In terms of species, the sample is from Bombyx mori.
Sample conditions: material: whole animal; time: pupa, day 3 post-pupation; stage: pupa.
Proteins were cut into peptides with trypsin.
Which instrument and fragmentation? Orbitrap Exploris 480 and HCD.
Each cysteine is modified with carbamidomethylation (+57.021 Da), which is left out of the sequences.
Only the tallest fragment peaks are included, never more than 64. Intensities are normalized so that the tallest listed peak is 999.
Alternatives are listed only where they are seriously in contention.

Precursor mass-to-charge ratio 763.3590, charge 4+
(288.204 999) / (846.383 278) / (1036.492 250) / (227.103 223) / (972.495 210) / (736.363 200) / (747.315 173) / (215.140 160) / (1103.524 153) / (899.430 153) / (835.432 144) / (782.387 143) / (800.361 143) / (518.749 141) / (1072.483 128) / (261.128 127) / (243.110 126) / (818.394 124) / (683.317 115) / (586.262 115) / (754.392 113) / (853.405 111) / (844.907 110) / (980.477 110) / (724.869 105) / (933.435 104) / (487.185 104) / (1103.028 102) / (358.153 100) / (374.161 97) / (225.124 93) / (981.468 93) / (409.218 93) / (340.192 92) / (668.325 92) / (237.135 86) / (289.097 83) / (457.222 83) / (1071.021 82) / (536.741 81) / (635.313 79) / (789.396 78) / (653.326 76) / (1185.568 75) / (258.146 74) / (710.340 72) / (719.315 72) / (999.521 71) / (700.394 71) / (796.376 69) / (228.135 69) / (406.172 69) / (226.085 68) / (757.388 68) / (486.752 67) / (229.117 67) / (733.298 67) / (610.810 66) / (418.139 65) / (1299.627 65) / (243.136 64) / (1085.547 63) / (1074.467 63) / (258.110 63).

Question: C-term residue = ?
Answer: It is arginine (R).

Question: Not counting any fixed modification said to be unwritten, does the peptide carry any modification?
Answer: Yes. Modification list: oxidation on M2 and oxidation on M20.

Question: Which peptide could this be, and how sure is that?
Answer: LM[Oxidation]EGYHVPELCQELDAIHVM[Oxidation]SYDLR
Posterior probability: 99%

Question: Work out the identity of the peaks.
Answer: 215.14 -> int(EL-CO), 225.12 -> int(EL-H2O), 227.10 -> int(PE), 229.12 -> int(LD), 237.14 -> int(HV), 243.14 -> int(EL), 258.11 -> int(QE), 261.13 -> b2, 288.20 -> y2, 289.10 -> int(CQ), 358.15 -> int(GYH), 374.16 -> b6^2, 418.14 -> int(CQE), 457.22 -> int(GYHV), 486.75 -> y8-CH4SO^2, 518.75 -> y8^2, 536.74 -> b9^2, 610.81 -> y10^2, 635.31 -> y5-H2O, 653.33 -> y5, 668.33 -> y11^2, 683.32 -> b6-CH4SO, 719.32 -> a6, 724.87 -> y12^2, 736.36 -> y6-CH4SO, 747.32 -> b6, 757.39 -> y13-CH4SO^2, 782.39 -> b7-CH4SO, 789.40 -> y13^2, 800.36 -> y6, 818.39 -> a7, 835.43 -> y7-CH4SO, 844.91 -> y14-NH3^2, 846.38 -> b7, 899.43 -> y7, 933.44 -> y15^2, 972.50 -> y8-CH4SO, 981.47 -> y16-NH3^2, 1036.49 -> y8, 1071.02 -> y18-CH4SO^2, 1072.48 -> b9, 1103.03 -> y18^2, 1103.52 -> y18^2 isotope, 1185.57 -> b10

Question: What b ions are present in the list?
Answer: b2, b6, b7, b9 and b10.